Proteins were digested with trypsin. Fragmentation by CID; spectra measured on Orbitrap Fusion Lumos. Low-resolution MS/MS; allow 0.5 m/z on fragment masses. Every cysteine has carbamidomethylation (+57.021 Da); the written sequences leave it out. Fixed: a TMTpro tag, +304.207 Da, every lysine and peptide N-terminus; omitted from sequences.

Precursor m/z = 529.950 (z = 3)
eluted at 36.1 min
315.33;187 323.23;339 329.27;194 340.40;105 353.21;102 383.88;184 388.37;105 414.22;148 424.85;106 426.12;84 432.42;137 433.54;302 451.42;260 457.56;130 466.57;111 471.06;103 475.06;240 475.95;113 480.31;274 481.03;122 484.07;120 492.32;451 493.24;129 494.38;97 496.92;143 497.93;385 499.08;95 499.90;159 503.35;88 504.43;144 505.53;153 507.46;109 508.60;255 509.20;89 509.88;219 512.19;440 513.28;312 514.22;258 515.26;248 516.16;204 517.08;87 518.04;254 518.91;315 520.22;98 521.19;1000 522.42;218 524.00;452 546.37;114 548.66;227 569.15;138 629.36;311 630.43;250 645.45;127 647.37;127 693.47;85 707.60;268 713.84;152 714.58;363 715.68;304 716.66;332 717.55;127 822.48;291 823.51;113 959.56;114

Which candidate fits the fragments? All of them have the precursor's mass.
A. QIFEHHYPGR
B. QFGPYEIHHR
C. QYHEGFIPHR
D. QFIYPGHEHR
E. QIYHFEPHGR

Result: A, QIFEHHYPGR.

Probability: 0.99
Ion assignments: y_3 (329.27); y_4 (492.32); y_5 (629.36); y_5²⁺ (315.33); y_6²⁺ (383.88); b_1 (433.54); b_2 (546.37); b_3 (693.47); b_4 (822.48); b_5 (959.56); b_5²⁺ (480.31); b_9²⁺ (707.60); parent-H2O³⁺ (524.00); y_4 iso1 (493.24); b_4 iso1 (823.51)